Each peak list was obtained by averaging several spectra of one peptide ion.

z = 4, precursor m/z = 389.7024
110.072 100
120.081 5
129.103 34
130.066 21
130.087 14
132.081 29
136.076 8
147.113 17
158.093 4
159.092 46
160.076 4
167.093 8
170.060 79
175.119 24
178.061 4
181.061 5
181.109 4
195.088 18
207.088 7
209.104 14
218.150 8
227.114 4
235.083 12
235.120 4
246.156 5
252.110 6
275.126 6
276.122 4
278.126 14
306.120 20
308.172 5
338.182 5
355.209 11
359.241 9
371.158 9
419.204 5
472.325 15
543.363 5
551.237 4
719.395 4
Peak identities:
| m/z | ion |
|---|---|
| 110.072 | imm(H) |
| 159.092 | imm(W) |
| 129.103 | y1-H2O |
| 147.113 | y1 |
| 130.087 | y1-NH3 |
| 355.209 | y3 |
| 218.150 | y2 |
| 338.182 | y3-NH3 |
| 419.204 | b7 2+ |
| 308.172 | int(GHL) |
| 719.395 | y6 |
Assignment: WSQGHLQINHHAK, probability 90%
PTMs: none
Chemical formula: C69H102N24O18
Explained intensity: 42%
Order not shown by the fragments: W1-Q7, I8-H10

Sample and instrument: organism=Escherichia coli. Precursors were fragmented using HCD.